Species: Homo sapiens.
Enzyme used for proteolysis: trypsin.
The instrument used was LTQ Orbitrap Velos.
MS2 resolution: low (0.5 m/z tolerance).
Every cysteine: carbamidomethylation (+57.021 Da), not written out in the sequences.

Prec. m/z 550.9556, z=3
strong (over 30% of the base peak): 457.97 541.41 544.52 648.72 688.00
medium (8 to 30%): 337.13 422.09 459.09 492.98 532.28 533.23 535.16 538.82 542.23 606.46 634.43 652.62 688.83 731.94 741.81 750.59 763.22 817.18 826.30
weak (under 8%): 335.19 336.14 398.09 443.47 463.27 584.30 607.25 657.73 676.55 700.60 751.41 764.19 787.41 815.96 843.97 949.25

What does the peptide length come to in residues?
It has 12 residues.

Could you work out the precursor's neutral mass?
1649.845 Da, found by subtracting 1.00728 from the m/z and multiplying the difference by 3.

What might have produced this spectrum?
QFYINVER(+6.02)EEWK(+4.03)
Chance of being right: 99%

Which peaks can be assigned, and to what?
337.13 (y2 +WK(+4.03)), 688.00 (y10^2+), 657.73 (b10^2+), 541.41 (y8-H2O^2+), 422.09 (b3-NH3), 535.16 (b4-NH3), 584.30 (b9-H2O^2+), 741.81 (b11-H2O^2+)

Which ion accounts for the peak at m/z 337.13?
For m/z 337.13, the assignment is y2: the last 2 residues (WK), charge 1+.

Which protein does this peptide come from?
Eukaryotic initiation factor 4A-I (EIF4A1, P60842), residues 248 to 259 (other genes whose proteins hold it: 1).

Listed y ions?
y2 and y10.

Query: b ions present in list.
b10.